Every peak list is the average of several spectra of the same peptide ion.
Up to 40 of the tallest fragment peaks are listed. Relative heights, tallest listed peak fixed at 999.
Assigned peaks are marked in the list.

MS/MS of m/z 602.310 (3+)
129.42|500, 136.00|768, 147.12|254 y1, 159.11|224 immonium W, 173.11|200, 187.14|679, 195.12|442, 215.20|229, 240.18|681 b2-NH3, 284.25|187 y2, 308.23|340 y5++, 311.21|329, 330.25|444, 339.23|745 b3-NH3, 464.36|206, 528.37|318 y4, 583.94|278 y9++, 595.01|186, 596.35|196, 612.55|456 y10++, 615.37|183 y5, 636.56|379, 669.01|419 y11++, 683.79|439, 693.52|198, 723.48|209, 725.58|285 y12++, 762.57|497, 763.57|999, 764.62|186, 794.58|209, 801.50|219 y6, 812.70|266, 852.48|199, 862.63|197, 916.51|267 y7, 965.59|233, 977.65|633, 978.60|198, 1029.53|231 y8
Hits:
* QQVLLGHLDWSPM(ox)HK | 0.99
PTMs: oxidation on M13; Formula: C81H125N23O22S

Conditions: Origin (species): Zea mays. Fragmentation mode: HCD. Fragments were measured at unit resolution, so match them within 0.5 m/z.